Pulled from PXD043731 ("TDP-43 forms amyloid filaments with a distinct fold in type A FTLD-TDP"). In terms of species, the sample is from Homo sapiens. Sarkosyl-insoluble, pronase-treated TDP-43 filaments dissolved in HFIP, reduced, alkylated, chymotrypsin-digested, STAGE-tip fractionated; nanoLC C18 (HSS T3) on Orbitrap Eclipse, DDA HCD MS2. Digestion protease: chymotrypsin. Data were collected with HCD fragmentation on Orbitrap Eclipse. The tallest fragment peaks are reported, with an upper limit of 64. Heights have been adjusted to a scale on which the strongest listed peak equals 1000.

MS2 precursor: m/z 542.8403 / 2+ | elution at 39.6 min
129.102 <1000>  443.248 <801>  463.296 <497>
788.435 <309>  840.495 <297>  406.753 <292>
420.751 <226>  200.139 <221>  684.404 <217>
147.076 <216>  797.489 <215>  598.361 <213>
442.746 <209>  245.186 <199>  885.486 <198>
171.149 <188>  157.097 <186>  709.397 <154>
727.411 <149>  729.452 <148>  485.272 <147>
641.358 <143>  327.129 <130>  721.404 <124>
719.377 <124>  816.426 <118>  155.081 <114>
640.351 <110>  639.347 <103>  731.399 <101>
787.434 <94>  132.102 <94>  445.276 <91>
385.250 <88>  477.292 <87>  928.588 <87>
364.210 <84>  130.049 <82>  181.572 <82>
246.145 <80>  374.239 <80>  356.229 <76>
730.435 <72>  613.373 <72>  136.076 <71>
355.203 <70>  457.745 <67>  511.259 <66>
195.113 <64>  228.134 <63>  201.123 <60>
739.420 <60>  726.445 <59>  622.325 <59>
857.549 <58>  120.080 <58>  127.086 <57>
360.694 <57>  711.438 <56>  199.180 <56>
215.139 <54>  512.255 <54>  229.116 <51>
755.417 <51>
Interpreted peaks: 132.102 = y1 +L | 245.186 = y2 +L | 729.452 = y7 | 857.549 = y8 +K | 928.588 = y9 +A | 157.097 = b2 +GV | 228.134 = b3 +A | 356.229 = b4 +K | 598.361 = b7 +GGK | 727.411 = b8 +E | 364.210 = b8++ | 840.495 = b9 +I | 420.751 = b9++ | 477.292 = b10++ +L | 711.438 = y7-H2O | 709.397 = b8-H2O | 355.203 = b8-H2O++ | 129.102 = a2 | 200.139 = a3
First choice: GVAKGGKEILL
Probability: 99%
Mods: none; Theoretical neutral mass: 1083.6652 Da; Precursor error: +0.8 ppm; Intensity explained: 36%; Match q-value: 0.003; Protein: Thioredoxin reductase 2, mitochondrial (TXNRD2, Q9NNW7); Organism: Homo sapiens